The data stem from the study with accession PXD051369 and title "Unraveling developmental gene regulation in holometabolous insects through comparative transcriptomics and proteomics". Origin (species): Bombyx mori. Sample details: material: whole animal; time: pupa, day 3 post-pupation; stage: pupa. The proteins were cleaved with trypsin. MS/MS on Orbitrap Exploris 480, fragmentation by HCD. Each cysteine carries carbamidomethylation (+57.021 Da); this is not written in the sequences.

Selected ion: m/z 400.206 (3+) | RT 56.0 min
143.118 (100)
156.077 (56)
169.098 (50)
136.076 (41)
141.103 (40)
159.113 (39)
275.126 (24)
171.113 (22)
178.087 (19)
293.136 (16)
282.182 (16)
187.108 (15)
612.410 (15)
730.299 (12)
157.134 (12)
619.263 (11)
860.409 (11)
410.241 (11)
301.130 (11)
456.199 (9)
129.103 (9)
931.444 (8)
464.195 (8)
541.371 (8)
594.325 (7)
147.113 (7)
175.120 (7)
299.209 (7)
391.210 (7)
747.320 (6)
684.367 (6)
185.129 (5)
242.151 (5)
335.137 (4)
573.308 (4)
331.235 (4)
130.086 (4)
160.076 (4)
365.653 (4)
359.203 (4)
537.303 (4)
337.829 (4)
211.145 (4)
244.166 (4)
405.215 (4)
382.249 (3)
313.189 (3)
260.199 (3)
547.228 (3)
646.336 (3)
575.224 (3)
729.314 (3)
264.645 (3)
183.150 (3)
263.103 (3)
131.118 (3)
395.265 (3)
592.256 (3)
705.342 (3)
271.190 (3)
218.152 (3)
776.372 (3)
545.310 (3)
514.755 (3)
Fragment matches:
156.08 y1+
293.14 y2+
456.20 y3+
619.26 y4+
747.32 y5+
860.41 y6+
931.44 y7+
514.76 y8++
171.11 b2+
275.13 y2-H2O+
730.30 y5-NH3+
365.65 y5-NH3++
143.12 a2+
141.10 int PA-CO
157.13 int AL-CO
169.10 int PA
185.13 int AL
242.15 int LQ
282.18 int PAL
301.13 int YH
313.19 int ALQ
405.22 int LQY
410.24 int PALQ
464.20 int YYH
573.31 int PALQY
592.26 int QYYH
136.08 immonium Y
What it could be:
- AVPALQYYHH, probability 99%
Modified residues: none
Chemical formula: C57H79N15O14
Intensity explained: 68%
Backbone bonds with an ion: 8 of 9
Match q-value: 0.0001
Measured neutral mass: 1197.596 Da
Order not shown by the fragments: A1-V2